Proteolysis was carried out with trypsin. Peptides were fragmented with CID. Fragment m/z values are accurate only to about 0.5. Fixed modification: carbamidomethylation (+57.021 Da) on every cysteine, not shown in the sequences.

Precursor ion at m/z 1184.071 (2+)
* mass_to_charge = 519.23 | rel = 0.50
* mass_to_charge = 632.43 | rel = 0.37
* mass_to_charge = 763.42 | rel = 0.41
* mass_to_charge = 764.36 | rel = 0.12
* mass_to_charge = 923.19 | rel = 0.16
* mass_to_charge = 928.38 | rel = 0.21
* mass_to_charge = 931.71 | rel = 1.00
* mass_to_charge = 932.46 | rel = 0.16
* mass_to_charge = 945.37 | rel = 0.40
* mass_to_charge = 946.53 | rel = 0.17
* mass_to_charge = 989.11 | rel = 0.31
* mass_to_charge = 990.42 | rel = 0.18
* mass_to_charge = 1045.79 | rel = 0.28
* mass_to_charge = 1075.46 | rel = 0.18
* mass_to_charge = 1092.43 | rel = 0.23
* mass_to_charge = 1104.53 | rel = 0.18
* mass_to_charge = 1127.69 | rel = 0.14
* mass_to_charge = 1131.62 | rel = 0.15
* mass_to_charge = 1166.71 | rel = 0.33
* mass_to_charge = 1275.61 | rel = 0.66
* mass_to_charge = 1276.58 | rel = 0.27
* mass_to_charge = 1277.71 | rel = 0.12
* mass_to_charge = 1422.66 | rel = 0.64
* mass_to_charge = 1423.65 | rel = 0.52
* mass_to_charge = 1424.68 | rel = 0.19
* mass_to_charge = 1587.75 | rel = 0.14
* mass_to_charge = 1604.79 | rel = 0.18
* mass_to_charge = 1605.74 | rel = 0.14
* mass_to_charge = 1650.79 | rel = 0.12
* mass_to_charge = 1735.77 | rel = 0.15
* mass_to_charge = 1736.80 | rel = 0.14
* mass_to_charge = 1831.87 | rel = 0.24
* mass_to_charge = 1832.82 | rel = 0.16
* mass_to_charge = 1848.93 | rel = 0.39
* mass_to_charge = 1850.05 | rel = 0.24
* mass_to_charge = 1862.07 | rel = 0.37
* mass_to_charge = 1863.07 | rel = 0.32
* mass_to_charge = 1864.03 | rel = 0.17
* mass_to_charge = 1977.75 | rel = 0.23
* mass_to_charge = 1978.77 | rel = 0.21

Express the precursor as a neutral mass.
The calculation (m/z − 1.00728) × 2 returns 2366.127 Da.

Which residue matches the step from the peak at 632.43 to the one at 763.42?
The peaks are 130.99 apart, matching methionine (M) with residue mass 131.04.

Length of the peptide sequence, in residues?
Number of residues: 21.

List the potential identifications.
1. NYIDPDNIFGNNNLMIGDSKL (very high, 99%)

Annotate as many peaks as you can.
ion	m/z
y_5	519.23
y_6	632.43
y_7	763.42
y_7 iso1	764.36
b_8-NH3	928.38
y_17++	931.71
b_8	945.37
b_8 iso1	946.53
y_18++	989.11
y_9	990.42
y_19++	1045.79
b_9-NH3	1075.46
b_9	1092.43
y_10	1104.53
b_10-H2O	1131.62
y_12	1275.61
y_12 iso1	1276.58
y_13	1422.66
y_13 iso1	1423.65
b_14-NH3	1587.75
b_14	1604.79
b_14 iso1	1605.74
b_15	1735.77
b_15 iso1	1736.80
b_16-NH3	1831.87
b_16-NH3 iso1	1832.82
b_16	1848.93
b_16 iso1	1850.05
y_17	1862.07
y_17 iso1	1863.07